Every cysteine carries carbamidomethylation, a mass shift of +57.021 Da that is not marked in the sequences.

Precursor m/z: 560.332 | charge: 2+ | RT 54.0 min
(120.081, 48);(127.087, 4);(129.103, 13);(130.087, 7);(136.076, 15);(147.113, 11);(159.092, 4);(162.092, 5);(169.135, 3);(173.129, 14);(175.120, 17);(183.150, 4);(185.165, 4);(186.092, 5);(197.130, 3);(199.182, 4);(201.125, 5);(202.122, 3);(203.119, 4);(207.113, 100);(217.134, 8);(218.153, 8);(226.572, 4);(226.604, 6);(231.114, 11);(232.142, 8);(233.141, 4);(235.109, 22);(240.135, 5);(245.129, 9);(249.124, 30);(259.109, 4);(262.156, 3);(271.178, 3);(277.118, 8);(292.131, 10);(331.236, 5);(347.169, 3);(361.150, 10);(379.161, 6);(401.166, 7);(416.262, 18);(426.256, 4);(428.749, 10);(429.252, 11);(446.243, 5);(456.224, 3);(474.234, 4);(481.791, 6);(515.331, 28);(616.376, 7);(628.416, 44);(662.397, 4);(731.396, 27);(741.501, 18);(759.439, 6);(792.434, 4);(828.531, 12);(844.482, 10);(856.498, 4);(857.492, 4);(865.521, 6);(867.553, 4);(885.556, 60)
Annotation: [(207.113, "a2"), (885.556, "y9"), (120.081, "Imm-F"), (628.416, "y6"), (515.331, "y5"), (235.109, "b2"), (741.501, "y7"), (416.262, "y4"), (175.120, "y1"), (173.129, "internal SI-28"), (828.531, "y8"), (292.131, "b3"), (361.150, "b4-18"), (379.161, "b4"), (201.125, "internal SI"), (867.553, "y9-18"), (474.234, "b5-18"), (271.178, "y2-17")]
Likeliest peptide: SFGSIIVGAIR
Probability: 99%
Observed mass: 1118.649 Da
Residues the ladder does not order: S1-F2, G8-I10

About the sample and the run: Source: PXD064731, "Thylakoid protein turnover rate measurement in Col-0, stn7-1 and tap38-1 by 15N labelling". Sample organism: Arabidopsis thaliana. Recorded for this sample: strain: Col-0; genotype: wild type; treatment: 15N metabolic labelling. Digestion was done with trypsin. Instrument: Orbitrap Exploris 240 (fragmentation by HCD).